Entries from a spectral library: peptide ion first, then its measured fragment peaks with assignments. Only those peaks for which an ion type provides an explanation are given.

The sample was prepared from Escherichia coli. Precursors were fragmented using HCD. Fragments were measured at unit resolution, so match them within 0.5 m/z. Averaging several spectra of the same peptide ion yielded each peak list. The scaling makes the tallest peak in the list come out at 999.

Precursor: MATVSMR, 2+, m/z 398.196
593.37   999 y5
664.39   704 y6
393.23   390 y3
492.29   287 y4
646.39   257 y6-H2O
665.37   230 y6 M+1
594.39   210 y5 M+1
376.23   157 y3-NH3
203.12   122 b2
289.17   96 y2-NH3
493.23   81 y4 M+1
603.30   72 b6-H2O
306.22   61 y2
394.24   55 y3 M+1
286.16   55 b3-H2O
575.33   51 y5-H2O
304.22   48 b3
297.18   43 y5²⁺
475.30   26 y4-NH3
377.20   24 y3-NH3 M+1
474.36   21 y4-H2O
Confidence: firm, 99%

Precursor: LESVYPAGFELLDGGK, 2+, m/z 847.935
1103.58   999 y11
1104.63   628 y11 M+1
312.18   457 b3-H2O
243.22   420 b2
330.23   356 b3
215.17   338 a2
1266.64   270 y12
1267.59   252 y12 M+1
411.25   213 b4-H2O
1006.52   209 y10
358.19   204 y4-H2O
935.43   202 y9
602.49   174 y6
261.12   173 y3
376.22   151 y4
564.27   151 a5
936.50   145 y9 M+1
489.36   121 y5
1007.54   114 y10 M+1
1085.51   114 y11-H2O
Confidence: firm, 99%